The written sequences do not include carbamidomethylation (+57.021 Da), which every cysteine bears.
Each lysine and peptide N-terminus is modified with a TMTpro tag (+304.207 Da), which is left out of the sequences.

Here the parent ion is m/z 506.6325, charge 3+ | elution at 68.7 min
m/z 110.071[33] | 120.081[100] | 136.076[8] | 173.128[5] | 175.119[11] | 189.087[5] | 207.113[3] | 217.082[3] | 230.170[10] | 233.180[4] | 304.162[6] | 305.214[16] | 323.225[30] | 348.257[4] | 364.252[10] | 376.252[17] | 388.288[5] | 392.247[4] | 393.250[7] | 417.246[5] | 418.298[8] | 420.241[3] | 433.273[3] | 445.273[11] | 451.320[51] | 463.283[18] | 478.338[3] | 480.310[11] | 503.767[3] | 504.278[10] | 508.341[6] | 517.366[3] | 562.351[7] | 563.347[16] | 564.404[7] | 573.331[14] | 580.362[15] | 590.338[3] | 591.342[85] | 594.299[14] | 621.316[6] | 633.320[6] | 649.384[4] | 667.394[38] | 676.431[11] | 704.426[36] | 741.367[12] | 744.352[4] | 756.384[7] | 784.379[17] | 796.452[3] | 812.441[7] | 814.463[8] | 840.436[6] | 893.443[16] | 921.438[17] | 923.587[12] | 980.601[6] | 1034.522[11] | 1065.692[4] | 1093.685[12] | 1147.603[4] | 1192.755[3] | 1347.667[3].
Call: ASQLFSEK
Assignment confidence: very strong
Other contenders: none
Formula: C56[13C]14H114N12[15N]4O20
Calculated monoisotopic mass: 1516.8746 Da
Error: +0.7 ppm
Backbone bonds with an ion: 7 of 7
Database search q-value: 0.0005
Observed mass: 1516.876 Da
Matched peaks:
mz,ion
120.08,immonium F
591.34,b(3)
451.32,y(1)
667.39,y(3)
704.43,b(4)
463.28,b(2)
376.25,b(1)
305.21,cleaved tag
563.35,a(3)
580.36,y(2)
573.33,b(3)-H2O
676.43,a(4)
445.27,b(2)-H2O
814.46,y(4)
562.35,y(2)-H2O
189.09,int. SE-CO
348.26,a(1)
649.38,y(3)-H2O
217.08,int. SE
796.45,y(4)-H2O

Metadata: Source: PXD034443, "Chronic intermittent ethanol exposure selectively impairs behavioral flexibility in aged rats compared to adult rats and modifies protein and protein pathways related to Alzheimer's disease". Organism of origin: Rattus norvegicus. Recorded for this sample: material: hippocampus; time: young adult (8 weeks old at start); tmt mix: ethanol gavage and water gavage rats; fraction: 8. The peptides result from digestion with trypsin. Analysis was carried out on Q Exactive HF.